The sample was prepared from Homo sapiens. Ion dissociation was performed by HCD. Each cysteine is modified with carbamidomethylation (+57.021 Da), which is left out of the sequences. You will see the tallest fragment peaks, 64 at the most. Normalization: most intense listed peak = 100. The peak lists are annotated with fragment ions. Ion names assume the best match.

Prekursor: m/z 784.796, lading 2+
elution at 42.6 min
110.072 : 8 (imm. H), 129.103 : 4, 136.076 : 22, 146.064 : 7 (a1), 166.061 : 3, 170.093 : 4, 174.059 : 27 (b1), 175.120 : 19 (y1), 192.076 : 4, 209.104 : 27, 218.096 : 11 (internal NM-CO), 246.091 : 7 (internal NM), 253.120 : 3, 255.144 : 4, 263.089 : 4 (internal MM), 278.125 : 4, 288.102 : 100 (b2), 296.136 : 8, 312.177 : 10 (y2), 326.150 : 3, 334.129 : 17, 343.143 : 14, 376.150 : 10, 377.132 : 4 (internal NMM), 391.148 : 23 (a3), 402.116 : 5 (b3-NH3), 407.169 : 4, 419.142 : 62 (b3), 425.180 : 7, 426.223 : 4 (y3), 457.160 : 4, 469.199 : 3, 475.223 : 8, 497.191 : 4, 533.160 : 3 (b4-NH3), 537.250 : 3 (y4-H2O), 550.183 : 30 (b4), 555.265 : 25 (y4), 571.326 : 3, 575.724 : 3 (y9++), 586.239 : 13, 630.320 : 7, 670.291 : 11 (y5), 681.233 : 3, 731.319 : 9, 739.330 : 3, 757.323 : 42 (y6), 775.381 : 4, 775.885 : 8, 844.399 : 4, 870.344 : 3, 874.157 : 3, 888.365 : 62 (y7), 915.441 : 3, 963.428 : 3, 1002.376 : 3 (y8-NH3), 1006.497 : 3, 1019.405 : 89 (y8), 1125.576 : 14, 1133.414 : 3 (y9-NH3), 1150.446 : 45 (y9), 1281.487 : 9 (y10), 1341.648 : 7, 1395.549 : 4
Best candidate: [Acetyl]-MNMMMMSDENHR
Match confidence: 0.99
Cleavages seen: 11 of 11
Protein's organism: Homo sapiens